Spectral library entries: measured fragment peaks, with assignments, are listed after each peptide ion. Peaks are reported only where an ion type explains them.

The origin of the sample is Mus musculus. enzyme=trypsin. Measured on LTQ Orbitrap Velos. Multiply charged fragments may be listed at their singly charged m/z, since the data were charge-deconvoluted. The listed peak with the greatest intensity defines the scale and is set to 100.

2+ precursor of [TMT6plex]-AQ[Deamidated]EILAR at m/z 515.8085
102.05 | 4 imm(E); 112.09 | 9 imm(R-17); 157.11 | 2 y1-18; 157.13 | 3 internal LA-28; 158.09 | 20 y1-17; 175.12 | 89 y1; 185.13 | 5 internal LA; 199.18 | 3 internal IL-28
227.18 | 2 internal IL; 229.13 | 18 y2-17; 230.17 | 30 whole tag; 231.18 | 2 whole tag iso1; 246.16 | 10 y2; 259.09 | 10 internal Q[Deamidated]E; 273.21 | 7 a1; 301.21 | 8 b1
342.22 | 9 y3-17; 354.17 | 2 internal Q[Deamidated]EI-18; 359.24 | 4 y3; 372.18 | 5 internal Q[Deamidated]EI; 402.25 | 5 a2; 430.25 | 18 b2; 472.33 | 20 y4; 531.30 | 14 a3
559.29 | 100 b3; 601.37 | 15 y5; 644.38 | 13 a4; 672.38 | 77 b4; 730.41 | 13 y6; 757.47 | 4 a5; 785.46 | 29 b5; 1030.61 | 98 parent
Reliability: 99%

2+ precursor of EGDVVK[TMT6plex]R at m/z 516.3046
102.05 | 8 a1; 112.09 | 5 imm(R-17); 158.09 | 5 y1-17; 169.06 | 4 b2-18; 175.12 | 38 y1; 230.17 | 32 whole tag; 284.09 | 11 b3-18; 302.10 | 14 b3
373.17 | 5 a4; 383.16 | 3 b4-18; 401.17 | 5 b4; 614.42 | 13 y3-17; 713.49 | 2 y4-17; 730.51 | 22 y4; 885.54 | 5 y6-17; 902.56 | 11 y6
1031.61 | 100 parent
Reliability: 95%

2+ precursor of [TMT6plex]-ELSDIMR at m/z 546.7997
102.06 | 4 imm(E); 104.05 | 13 imm(M); 112.09 | 7 imm(R-17); 157.11 | 2 y1-18; 158.09 | 14 y1-17; 175.12 | 59 y1; 201.13 | 2 internal LS; 217.14 | 4 internal IM-28
230.17 | 21 whole tag; 245.13 | 2 internal IM; 289.13 | 15 y2-17; 298.14 | 2 internal LSD-18; 306.16 | 5 y2; 316.15 | 6 internal LSD; 331.22 | 6 a1; 359.21 | 17 b1
402.22 | 4 y3-17; 419.24 | 43 y3; 429.23 | 2 internal LSDI; 444.30 | 2 a2; 472.30 | 7 b2; 534.27 | 2 y4; 537.80 | 2 parent-18^2+; 538.29 | 1 parent-17^2+
541.32 | 2 b3-18; 559.33 | 5 b3; 621.30 | 4 y5; 674.36 | 100 b4; 734.39 | 13 y6; 759.45 | 3 a5; 787.44 | 13 b5; 1092.60 | 36 parent
Reliability: 99%

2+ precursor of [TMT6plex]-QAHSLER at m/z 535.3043
110.07 | 11 imm(H); 112.09 | 4 imm(R-17); 157.11 | 1 y1-18; 158.09 | 4 y1-17; 173.13 | 2 internal SL-28; 175.12 | 41 y1; 201.12 | 2 internal SL; 209.11 | 3 internal AH
225.10 | 1 internal HS; 230.17 | 19 whole tag; 287.14 | 5 y2-17; 304.16 | 2 y2; 330.24 | 6 a1; 358.23 | 15 b1; 374.72 | 3 b5-18^2+; 383.73 | 3 b5^2+
400.22 | 1 y3-17; 401.27 | 3 a2; 417.25 | 2 y3; 429.27 | 15 b2; 487.26 | 2 y4-17; 504.28 | 8 y4; 526.30 | 4 parent-18^2+; 538.33 | 5 a3
566.33 | 16 b3; 625.37 | 2 a4; 635.35 | 8 b4-18; 641.34 | 8 y5; 653.36 | 22 b4; 712.38 | 16 y6; 766.45 | 4 b5; 867.50 | 3 a6
895.48 | 14 b6; 1069.60 | 100 parent
Reliability: 90%

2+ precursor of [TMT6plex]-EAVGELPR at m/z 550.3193
102.06 | 14 imm(E); 112.09 | 9 imm(R-17); 158.09 | 9 y1-17; 171.11 | 3 internal AV; 175.12 | 30 y1; 187.07 | 4 internal GE; 230.17 | 36 whole tag; 255.15 | 59 y2-17
272.17 | 24 y2; 300.16 | 3 internal GEL; 331.22 | 10 a1; 357.18 | 5 internal AVGE; 359.21 | 19 b1; 368.23 | 6 y3-17; 385.26 | 21 y3; 402.26 | 5 a2
430.25 | 19 b2; 501.32 | 3 a3; 529.32 | 16 b3; 541.32 | 2 parent-18^2+; 571.32 | 7 y5; 586.34 | 28 b4; 670.39 | 6 y6; 687.39 | 24 a5
715.39 | 85 b5; 741.43 | 25 y7; 800.47 | 5 a6; 828.47 | 19 b6; 1099.63 | 100 parent
Reliability: 99%